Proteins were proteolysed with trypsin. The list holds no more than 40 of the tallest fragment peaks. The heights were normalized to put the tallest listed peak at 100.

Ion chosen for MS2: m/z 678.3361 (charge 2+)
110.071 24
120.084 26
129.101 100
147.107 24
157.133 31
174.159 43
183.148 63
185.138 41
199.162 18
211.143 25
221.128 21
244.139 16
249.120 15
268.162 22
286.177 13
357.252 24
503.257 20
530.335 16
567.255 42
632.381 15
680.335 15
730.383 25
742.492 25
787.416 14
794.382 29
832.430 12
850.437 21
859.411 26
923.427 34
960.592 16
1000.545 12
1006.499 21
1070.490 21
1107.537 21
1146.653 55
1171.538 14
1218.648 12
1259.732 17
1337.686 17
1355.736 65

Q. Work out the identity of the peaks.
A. 567.255: y5, 680.335: y6 +I, 794.382: y7 +N, 923.427: y8 +E, 1070.490: y9 +F, 1171.538: y10 +T, 286.177: b3 +ALT, 503.257: y5-CH4SO, 730.383: y7-CH4SO, 1006.499: y9-CH4SO, 1107.537: y10-CH4SO, 268.162: b3-H2O, 859.411: b8-NH3, 157.133: a2, 120.084: imm. F

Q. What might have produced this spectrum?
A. ALTFENISTM[+15.9949]GR - confident

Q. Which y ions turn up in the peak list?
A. y5, y6, y7, y8, y9 and y10.

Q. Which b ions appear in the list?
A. b3.